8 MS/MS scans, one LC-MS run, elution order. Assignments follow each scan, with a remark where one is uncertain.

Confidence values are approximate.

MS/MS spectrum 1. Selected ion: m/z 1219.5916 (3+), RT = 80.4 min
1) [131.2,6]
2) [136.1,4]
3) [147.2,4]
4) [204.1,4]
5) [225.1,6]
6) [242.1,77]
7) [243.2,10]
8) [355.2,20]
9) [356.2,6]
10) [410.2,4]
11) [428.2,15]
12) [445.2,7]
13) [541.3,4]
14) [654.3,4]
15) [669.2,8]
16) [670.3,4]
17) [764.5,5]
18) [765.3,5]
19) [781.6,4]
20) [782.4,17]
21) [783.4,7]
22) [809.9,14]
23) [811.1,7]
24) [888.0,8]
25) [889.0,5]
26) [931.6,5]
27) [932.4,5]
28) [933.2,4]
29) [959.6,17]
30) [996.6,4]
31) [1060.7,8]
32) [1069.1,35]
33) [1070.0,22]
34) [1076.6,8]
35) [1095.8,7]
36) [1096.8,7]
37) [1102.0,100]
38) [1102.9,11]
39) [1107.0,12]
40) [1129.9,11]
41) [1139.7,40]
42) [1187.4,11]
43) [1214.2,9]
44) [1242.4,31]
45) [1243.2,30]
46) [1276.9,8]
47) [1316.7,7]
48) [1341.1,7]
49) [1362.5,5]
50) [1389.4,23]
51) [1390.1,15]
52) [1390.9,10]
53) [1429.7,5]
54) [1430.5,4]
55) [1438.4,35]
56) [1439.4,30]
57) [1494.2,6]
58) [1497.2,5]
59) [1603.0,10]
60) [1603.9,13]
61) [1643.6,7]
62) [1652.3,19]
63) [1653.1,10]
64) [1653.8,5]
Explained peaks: 147.2 is y1, 225.1 is b2-NH3, 242.1 is b2, 355.2 is b3, 356.2 is b3 isotope, 428.2 is y4-NH3, 445.2 is y4, 654.3 is b6, 764.5 is b7-H2O, 781.6 is y15++, 782.4 is b7, 783.4 is b7 isotope, 809.9 is y16++, 888.0 is y18++, 931.6 is y19++, 959.6 is y8, 1069.1 is y33-H3PO4+++ or y32+++, 1076.6 is b10-H3PO4, 1102.0 is y33+++, 1139.7 is y34+++, 1187.4 is p-H3PO4+++, 1242.4 is y26++, 1276.9 is y27-H3PO4++, 1316.7 is y27-H2O++, 1390.1 is y28++, 1438.4 is y29++, 1603.0 is y33-H3PO4++ or y32++
Possible identities:
* IQIPDSQPQS(+79.97)PGPLGSLSGVGSSGGLSNRNEDNALK (confidence 0.75)
* IQIPDSQPQSPGPLGS(+79.97)LSGVGSSGGLSNRNEDNALK (confidence 0.10)

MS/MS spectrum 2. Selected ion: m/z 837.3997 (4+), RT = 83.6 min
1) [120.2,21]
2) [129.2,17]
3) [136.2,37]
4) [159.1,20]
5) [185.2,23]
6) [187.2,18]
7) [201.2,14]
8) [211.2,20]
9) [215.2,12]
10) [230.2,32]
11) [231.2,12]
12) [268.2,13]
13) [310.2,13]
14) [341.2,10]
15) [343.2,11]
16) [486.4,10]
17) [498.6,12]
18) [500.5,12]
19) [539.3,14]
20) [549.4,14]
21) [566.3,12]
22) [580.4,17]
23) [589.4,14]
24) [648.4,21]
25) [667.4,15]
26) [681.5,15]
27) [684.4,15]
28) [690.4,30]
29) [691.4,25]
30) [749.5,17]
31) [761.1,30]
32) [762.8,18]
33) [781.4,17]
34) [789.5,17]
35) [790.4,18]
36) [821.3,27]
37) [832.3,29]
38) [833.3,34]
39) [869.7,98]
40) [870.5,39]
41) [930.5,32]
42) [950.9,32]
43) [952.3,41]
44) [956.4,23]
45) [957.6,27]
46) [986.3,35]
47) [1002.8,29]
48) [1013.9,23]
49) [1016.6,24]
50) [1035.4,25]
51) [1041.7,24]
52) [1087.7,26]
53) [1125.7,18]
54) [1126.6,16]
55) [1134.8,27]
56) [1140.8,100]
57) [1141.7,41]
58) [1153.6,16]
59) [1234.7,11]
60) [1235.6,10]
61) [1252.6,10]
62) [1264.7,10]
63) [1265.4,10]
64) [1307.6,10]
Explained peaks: 120.2 is imm F, 129.2 is y1-H2O, 136.2 is imm Y, 159.1 is imm W, 201.2 is b3++, 539.3 is b9++, 749.5 is y5, 869.7 is y13++, 930.5 is b8, 1041.7 is y16++, 1134.8 is y18++, 1234.7 is y9, 1235.6 is y9 isotope, 1265.4 is y20++
Possible identities:
* DREINSTNFGECQIPDYQEQDIFLWRK selected as M+2 (confidence 0.85)

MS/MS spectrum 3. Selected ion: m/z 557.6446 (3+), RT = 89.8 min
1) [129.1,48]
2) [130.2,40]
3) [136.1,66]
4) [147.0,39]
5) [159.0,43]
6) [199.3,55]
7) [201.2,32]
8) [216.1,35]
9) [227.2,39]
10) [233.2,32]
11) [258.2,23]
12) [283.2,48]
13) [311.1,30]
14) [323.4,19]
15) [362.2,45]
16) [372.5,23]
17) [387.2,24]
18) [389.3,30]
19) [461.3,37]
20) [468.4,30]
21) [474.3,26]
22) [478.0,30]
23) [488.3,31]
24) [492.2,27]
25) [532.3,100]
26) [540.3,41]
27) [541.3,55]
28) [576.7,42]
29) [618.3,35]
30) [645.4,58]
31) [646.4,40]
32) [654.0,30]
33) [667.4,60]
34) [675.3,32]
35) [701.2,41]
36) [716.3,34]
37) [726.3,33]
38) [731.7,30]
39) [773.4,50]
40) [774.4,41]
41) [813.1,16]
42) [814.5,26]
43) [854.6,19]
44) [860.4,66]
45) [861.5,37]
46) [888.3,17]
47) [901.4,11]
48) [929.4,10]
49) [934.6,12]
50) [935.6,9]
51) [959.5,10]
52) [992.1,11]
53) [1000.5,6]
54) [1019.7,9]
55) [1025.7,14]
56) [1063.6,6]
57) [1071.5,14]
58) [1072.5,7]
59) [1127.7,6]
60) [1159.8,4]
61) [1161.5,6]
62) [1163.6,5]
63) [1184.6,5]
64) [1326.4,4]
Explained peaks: 129.1 is y1-H2O, 136.1 is imm Y, 147.0 is y1, 258.2 is y2-NH3, 283.2 is a2, 311.1 is b2, 323.4 is y6++, 362.2 is y3, 387.2 is y8++, 461.3 is y4, 478.0 is b9++, 532.3 is y5, 645.4 is y6, 716.3 is y7, 773.4 is y8, 860.4 is y9, 861.5 is y9 isotope, 959.5 is y10, 1159.8 is y12
Possible identities:
* YFSLSLVSGALAVSQK selected as M+1 (confidence 0.99)

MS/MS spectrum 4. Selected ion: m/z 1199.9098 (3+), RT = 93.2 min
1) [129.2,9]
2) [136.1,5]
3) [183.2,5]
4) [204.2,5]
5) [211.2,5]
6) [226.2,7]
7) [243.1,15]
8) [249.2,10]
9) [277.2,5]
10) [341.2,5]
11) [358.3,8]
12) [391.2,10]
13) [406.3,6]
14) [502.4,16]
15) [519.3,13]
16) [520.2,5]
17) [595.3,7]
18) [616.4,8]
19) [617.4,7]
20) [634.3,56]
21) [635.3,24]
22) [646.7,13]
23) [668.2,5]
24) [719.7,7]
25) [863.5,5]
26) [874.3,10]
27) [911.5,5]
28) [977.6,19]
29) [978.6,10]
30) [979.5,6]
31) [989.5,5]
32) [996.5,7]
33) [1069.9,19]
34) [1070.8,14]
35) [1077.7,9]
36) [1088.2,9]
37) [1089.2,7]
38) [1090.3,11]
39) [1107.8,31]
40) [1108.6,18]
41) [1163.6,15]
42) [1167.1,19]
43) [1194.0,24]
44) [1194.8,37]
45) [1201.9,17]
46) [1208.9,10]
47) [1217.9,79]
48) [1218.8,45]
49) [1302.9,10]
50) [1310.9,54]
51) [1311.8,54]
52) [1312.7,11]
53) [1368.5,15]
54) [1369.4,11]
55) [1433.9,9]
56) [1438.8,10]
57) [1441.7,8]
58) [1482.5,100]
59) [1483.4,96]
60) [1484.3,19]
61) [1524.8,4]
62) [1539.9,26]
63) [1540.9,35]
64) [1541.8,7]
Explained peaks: 136.1 is imm Y, 249.2 is a2, 277.2 is b2, 391.2 is b3, 502.4 is b4-NH3 or y8++, 519.3 is b4, 520.2 is b4 isotope, 595.3 is y10++, 616.4 is b5-H2O, 634.3 is b5, 635.3 is b5 isotope, 874.3 is y15++ or y22+++, 977.6 is b8 or b25-H2O+++, 1069.9 is y27+++, 1107.8 is y28+++, 1163.6 is b9, 1194.0 is p-H2O+++, 1208.9 is y21-H2O++, 1217.9 is y21++, 1310.9 is y22++, 1368.5 is y23++, 1433.9 is y24++ or y12, 1482.5 is y25++, 1539.9 is y26++
Possible identities:
* IYNKDPMDWPALYNEALEEDADRVVVNNFR selected as M+1 (confidence 0.85)

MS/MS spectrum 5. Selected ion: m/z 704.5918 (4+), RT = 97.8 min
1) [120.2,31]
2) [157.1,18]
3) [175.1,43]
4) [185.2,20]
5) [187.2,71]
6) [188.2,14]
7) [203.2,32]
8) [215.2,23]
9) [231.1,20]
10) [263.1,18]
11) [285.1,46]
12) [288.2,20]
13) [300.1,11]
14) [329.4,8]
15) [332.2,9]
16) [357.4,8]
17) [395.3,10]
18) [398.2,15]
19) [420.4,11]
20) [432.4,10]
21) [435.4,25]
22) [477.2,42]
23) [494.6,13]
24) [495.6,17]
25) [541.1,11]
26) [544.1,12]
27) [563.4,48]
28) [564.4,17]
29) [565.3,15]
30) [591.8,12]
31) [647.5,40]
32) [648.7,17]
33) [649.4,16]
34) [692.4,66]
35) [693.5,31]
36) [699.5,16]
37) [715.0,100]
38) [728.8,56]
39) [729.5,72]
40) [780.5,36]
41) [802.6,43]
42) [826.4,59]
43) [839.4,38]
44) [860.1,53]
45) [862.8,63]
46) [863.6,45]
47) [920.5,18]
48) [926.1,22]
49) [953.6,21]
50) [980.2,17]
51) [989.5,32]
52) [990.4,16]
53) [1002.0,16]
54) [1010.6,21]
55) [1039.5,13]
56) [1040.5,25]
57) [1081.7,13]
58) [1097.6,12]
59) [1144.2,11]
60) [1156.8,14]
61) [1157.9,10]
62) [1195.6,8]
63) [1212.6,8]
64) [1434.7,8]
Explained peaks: 120.2 is imm F, 157.1 is y1-H2O, 175.1 is y1, 285.1 is b2, 288.2 is y2, 398.2 is b3, 420.4 is y6++, 435.4 is y3, 477.2 is b4-H2O or y7++, 563.4 is y4, 564.4 is y4 isotope, 692.4 is y5, 693.5 is y5 isotope, 728.8 is b13++, 802.6 is b14++, 839.4 is y6, 860.1 is b15++, 953.6 is y7, 1010.6 is y8, 1097.6 is y9, 1195.6 is y10-NH3, 1212.6 is y10
Possible identities:
* FHLD(-18.01)LTHPVEDGIFDSGNFEQFLR (confidence 0.50)
* FHLDLTHPVED(-18.01)GIFDSGNFEQFLR (confidence 0.20)
* FHLDLTHPVE(-18.01)DGIFDSGNFEQFLR (confidence 0.10)
* FHLDLT(-18.01)HPVEDGIFDSGNFEQFLR (confidence 0.05)

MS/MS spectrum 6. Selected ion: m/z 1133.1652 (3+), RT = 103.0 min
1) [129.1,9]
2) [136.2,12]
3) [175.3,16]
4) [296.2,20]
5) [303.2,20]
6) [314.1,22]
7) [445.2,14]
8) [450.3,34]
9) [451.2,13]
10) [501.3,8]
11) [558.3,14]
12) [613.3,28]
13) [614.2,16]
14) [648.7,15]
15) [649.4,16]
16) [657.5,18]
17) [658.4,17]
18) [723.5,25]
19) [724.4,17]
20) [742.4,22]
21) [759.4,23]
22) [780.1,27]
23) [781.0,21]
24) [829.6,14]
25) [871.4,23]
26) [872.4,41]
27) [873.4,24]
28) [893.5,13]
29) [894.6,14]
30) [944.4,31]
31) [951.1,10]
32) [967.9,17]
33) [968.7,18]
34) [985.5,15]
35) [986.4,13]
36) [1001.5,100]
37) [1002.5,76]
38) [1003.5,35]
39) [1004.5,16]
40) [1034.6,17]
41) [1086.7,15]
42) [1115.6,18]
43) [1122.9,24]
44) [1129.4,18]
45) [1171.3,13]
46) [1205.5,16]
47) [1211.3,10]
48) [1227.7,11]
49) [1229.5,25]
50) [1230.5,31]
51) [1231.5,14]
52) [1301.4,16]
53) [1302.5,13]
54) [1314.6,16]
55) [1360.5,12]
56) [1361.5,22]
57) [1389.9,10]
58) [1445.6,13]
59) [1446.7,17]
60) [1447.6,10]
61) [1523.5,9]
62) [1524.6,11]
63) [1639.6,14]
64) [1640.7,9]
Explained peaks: 129.1 is a1, 136.2 is imm Y, 175.3 is y1, 303.2 is y2, 450.3 is y3, 451.2 is y3 isotope, 558.3 is y8++, 613.3 is y4, 742.4 is y5, 871.4 is y6, 985.5 is b9-H2O, 986.4 is y7, 1115.6 is y8, 1230.5 is y9, 1231.5 is y9 isotope, 1361.5 is y10, 1524.6 is y11, 1639.6 is y12, 1640.7 is y12 isotope
Possible identities:
* RGCECIVLEPSEMIVVDYMDEN(+0.98)EEYFQR (confidence 0.90)

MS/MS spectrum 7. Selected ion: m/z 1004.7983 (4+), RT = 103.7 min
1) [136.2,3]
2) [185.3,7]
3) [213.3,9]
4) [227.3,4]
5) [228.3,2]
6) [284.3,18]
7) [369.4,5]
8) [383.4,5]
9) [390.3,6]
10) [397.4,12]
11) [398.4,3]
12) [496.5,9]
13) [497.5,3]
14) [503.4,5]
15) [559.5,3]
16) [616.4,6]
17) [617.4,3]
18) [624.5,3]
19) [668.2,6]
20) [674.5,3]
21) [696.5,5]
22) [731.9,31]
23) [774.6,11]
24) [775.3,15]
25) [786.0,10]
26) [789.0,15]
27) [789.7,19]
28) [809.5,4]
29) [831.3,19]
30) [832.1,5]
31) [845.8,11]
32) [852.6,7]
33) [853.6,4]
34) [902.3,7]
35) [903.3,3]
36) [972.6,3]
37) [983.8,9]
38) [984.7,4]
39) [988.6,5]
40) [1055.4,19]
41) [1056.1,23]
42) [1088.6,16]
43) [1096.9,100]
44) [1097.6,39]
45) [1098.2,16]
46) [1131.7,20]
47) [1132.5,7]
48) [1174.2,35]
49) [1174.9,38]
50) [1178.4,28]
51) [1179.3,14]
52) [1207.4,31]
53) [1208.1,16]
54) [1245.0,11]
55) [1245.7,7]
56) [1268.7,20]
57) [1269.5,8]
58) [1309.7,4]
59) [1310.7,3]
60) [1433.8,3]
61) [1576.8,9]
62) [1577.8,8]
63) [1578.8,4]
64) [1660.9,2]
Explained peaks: 136.2 is imm Y, 185.3 is a2, 213.3 is b2, 284.3 is b3, 397.4 is b4, 398.4 is b4 isotope, 496.5 is b5, 497.5 is b5 isotope, 559.5 is y5, 624.5 is b6, 668.2 is b12++, 674.5 is y6, 774.6 is b14++, 786.0 is y21+++, 789.0 is y15++, 789.7 is y7, 831.3 is b15++, 845.8 is y16++, 852.6 is b8, 853.6 is b8 isotope, 902.3 is y17++, 983.8 is y18++, 988.6 is y9, 1055.4 is y28+++, 1088.6 is y29+++ or b10-NH3, 1096.9 is y20++, 1098.2 is b19-H2O++, 1131.7 is y30+++, 1174.2 is y31+++, 1178.4 is y21++, 1207.4 is y32+++, 1245.0 is y33+++, 1268.7 is b22++ or y34+++, 1309.7 is y12, 1310.7 is y12 isotope, 1433.8 is b13, 1576.8 is y15, 1577.8 is y15 isotope, 1660.9 is b15
Possible identities:
* VLALVQEVPRNDVNIYPEYILPGIAHLAQDDATIVR selected as M+1 (confidence 0.99)

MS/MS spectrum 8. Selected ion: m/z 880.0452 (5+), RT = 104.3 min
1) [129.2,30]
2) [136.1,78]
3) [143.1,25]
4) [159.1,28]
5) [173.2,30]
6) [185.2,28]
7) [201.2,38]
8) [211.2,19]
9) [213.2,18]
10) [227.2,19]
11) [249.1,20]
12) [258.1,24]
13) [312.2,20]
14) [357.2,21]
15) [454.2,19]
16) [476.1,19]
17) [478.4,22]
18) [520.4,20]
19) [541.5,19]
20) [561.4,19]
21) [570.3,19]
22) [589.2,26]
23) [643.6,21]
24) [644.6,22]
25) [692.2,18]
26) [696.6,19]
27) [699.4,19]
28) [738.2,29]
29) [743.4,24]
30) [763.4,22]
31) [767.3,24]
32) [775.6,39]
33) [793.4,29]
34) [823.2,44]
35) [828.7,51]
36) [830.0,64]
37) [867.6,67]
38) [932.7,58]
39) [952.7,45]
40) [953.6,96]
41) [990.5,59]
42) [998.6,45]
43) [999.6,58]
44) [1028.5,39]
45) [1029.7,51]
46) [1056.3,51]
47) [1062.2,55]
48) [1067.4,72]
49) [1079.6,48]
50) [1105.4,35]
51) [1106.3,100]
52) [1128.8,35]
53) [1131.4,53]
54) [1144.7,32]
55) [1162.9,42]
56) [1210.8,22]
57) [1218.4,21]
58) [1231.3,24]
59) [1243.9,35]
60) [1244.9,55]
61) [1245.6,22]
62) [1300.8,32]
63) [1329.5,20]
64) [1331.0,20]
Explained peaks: 129.2 is y1-H2O, 136.1 is imm Y, 159.1 is y3++, 454.2 is y4, 476.1 is b4, 541.5 is y5, 589.2 is b5, 775.6 is y22+++, 828.7 is y16++, 830.0 is y23+++, 867.6 is y24+++, 953.6 is y27+++, 1029.7 is y29+++, 1106.3 is y21++, 1162.9 is y22++, 1243.9 is y23++, 1300.8 is y24++
Possible identities:
* SMQELENYAENTQGSLLYLTLEVLGVKDLHADHAASHIGK selected as M+1 (confidence 0.85)

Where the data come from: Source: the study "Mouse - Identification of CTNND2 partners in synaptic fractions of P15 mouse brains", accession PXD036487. The biological material was derived from Mus musculus. The study seeks binding partners of the synaptic protein CTNND2 (delta-catenin) in developing synapses. Synaptic membrane fractions from postnatal day 15 mouse brains were immunoprecipitated with an anti-CTNND2 antibody or control rabbit IgG, and the bound proteins were identified by LC-MS/MS. Conditions of this sample: strain: Swiss; material: brain synaptic membrane fraction; time: postnatal day 15. Protein cleavage by trypsin. Spectra were recorded on Orbitrap Fusion using HCD fragmentation. Fragment m/z values are accurate only to about 0.5.